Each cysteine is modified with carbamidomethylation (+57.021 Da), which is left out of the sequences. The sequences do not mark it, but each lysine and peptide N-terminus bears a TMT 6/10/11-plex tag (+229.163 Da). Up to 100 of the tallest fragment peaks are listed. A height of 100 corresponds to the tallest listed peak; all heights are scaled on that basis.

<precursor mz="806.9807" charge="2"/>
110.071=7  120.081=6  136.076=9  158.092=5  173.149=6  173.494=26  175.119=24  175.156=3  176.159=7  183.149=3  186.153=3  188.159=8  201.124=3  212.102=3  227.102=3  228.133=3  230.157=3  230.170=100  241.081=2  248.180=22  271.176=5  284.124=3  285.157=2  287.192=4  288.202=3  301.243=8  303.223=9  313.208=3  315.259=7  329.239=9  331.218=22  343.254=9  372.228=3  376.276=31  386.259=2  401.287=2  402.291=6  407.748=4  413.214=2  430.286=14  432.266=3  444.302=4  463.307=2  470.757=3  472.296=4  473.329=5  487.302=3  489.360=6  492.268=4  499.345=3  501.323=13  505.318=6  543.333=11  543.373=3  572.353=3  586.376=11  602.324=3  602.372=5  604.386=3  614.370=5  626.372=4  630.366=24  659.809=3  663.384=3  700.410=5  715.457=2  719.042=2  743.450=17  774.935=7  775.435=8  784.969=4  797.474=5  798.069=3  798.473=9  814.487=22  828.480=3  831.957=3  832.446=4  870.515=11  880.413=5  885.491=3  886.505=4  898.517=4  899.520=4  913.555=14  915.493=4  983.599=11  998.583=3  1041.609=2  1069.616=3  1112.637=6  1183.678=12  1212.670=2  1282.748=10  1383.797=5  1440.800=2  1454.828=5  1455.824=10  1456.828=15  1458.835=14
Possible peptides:
#1 TVAELAVQGNLLR - confident
Backbone bonds with an ion: 11 of 12
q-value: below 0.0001
Fragment annotation: 158.09 is y1-NH3; 175.12 is y1; 230.17 is whole tag; 271.18 is y2-NH3; 285.16 is internal VQG; 288.20 is y2; 303.22 is a1; 331.22 is b1; 401.29 is y3; 402.29 is a2; 413.21 is internal QGNL; 430.29 is b2; 473.33 is a3; 501.32 is b3; 572.35 is y5; 602.37 is a4; 630.37 is b4; 700.41 is y6; 715.46 is a5; 743.45 is b5; 798.47 is prec-NH3²⁺; 814.49 is b6; 870.52 is y8; 913.56 is b7; 983.60 is y9; 1041.61 is b8; 1112.64 is y10; 1183.68 is y11; 1212.67 is b10; 1282.75 is y12

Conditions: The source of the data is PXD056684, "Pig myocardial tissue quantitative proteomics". The specimen is from Sus scrofa domesticus. Conditions of this sample: strain: Large White; material: myocardial tissue. Cleavage enzyme: trypsin. Instrument: Orbitrap Fusion, HCD.